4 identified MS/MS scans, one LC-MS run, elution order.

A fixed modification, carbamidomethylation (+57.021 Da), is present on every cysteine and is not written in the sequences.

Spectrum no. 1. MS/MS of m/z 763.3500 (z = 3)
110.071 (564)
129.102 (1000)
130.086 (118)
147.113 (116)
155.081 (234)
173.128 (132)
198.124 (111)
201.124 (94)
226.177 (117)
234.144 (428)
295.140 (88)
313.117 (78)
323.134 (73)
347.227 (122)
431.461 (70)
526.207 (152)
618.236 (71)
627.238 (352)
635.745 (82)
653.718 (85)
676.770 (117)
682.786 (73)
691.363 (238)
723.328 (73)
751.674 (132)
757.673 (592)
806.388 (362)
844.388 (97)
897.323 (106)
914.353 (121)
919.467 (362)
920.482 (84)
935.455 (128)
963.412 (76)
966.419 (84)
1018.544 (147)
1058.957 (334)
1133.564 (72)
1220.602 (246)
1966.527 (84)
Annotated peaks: immonium H at 110.071, y1-H2O at 129.102, y1-NH3 at 130.086, y1 at 147.113, internal LS-CO at 173.128, internal LS at 201.124, y2 at 234.144, y3 at 347.227, b9-NH3²⁺ at 526.207, b11-NH3²⁺ at 627.238, b11²⁺ at 635.745, b12-NH3²⁺ at 676.770, y6 at 691.363, precursor-NH3³⁺ at 757.673, y7 at 806.388, y15²⁺ at 844.388, b8-NH3 at 914.353, y8 at 919.467, y17²⁺ at 966.419, y9 at 1018.544, y19²⁺ at 1058.957, y10 at 1133.564, y11 at 1220.602
Candidate sequences:
1) (+43.01)-KANDESNEHSDVIDSQELSK (99%)
Modifications: carbamylation on the N-terminus
Theoretical neutral mass: 2287.0200 Da
Matched intensity: 78%
Cleavages seen: 12 of 19
Source protein: Osteopontin (SPP1, P10451)
Location: 249-268

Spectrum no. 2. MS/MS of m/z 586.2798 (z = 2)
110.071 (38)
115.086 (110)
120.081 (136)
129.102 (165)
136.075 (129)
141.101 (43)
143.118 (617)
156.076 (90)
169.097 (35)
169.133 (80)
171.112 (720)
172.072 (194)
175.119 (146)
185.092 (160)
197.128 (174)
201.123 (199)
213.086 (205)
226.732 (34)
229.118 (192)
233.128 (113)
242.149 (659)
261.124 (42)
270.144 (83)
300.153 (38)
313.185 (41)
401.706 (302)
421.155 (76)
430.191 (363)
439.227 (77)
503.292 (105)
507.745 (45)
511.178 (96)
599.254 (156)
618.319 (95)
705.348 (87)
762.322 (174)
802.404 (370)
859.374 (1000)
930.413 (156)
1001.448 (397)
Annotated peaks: immonium Y at 136.075, internal AP-CO at 141.101, a2 at 143.118, internal AP at 169.097, b2 at 171.112, y1 at 175.119, internal PY-CO at 233.128, b3 at 242.149, internal PY at 261.124, b4 at 313.185, internal PYC at 421.155, y6²⁺ at 430.191, y3 at 439.227, y4 at 599.254, y5 at 762.322, y6 at 859.374, y7 at 930.413, y8 at 1001.448
Candidate sequences:
1) AVAAPYCYTR (99%)
Modifications: only the fixed ones
Theoretical neutral mass: 1170.5492 Da
Matched intensity: 62%
Cleavages seen: 7 of 9
Source protein: Apolipoprotein(a) (LPA, P08519)

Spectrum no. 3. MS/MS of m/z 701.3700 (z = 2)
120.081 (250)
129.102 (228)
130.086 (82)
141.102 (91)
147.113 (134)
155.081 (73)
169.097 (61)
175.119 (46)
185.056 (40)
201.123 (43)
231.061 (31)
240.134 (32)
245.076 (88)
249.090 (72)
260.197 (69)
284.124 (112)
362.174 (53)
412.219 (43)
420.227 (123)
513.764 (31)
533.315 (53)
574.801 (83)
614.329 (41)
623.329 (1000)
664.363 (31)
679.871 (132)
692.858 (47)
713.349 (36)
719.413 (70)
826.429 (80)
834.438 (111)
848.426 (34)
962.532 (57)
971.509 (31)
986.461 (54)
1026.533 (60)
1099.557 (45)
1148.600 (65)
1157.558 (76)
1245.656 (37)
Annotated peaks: a1 at 129.102, y1-NH3 at 130.086, y1 at 147.113, internal PG at 155.081, y2 at 260.197, internal PGE at 284.124, internal PGEK at 412.219, y3 at 420.227, y4 at 533.315, y10²⁺ at 574.801, y11-H2O²⁺ at 614.329, y11²⁺ at 623.329, precursor-NH3²⁺ at 692.858, y6 at 719.413, y7 at 834.438, y8 at 962.532, y10 at 1148.600, y11 at 1245.656
Candidate sequences:
1) (+43.01)-IPGEKDSVICLK (90%)
Modifications: carbamylation on the N-terminus
Theoretical neutral mass: 1400.7334 Da
Matched intensity: 63%
Cleavages seen: 9 of 11
Source protein: Complement decay-accelerating factor (CD55, P08174)
Location: 72-83

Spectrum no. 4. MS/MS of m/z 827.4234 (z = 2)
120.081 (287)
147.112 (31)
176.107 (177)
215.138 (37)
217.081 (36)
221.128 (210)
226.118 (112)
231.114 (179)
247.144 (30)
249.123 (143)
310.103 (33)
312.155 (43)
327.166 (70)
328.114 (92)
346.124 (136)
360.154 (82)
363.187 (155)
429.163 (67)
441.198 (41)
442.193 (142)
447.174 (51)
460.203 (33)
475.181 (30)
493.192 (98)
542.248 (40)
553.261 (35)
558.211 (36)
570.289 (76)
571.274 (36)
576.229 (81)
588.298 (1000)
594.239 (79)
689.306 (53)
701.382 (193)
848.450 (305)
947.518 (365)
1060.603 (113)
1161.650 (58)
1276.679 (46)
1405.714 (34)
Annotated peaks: immonium F at 120.081, y1 at 147.112, internal TI at 215.138, internal DT at 217.081, a2 at 221.128, internal PQ at 226.118, b2-H2O at 231.114, internal VF at 247.144, b2 at 249.123, internal PQT at 327.166, internal TED-H2O at 328.114, internal TED at 346.124, b3-H2O at 360.154, y3 at 363.187, internal PQTD at 442.193, internal TEDT at 447.174, b4-H2O at 475.181, b4 at 493.192, y5-H2O at 570.289, y5-NH3 at 571.274, b5-H2O at 576.229, y5 at 588.298, b5 at 594.239, y6 at 701.382, y7 at 848.450, y8 at 947.518, y9 at 1060.603, y10 at 1161.650, y11 at 1276.679, y12 at 1405.714
Candidate sequences:
1) FTEDTIVFLPQTDK (99%)
Modifications: none
Theoretical neutral mass: 1652.8298 Da
Matched intensity: 89%
Cleavages seen: 10 of 13
Source protein: Prostaglandin-H2 D-isomerase (PTGDS, P41222)
Location: 172-185

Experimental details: The material is from Homo sapiens. Urine ultrafiltration separating proteins (retentate, digested) from endogenous peptides (filtrate); each fractionated into pooled fractions (3-5, 6, 7-9); LC-MS/MS on Q Exactive, duplicate injections. Sample conditions: material: urine; clinical group: healthy; extract: protein fraction (ultrafiltration retentate, digested); fraction: fraction 3-5; method: LC-MS/MS, Q Exactive. Spectra were acquired by HCD fragmentation.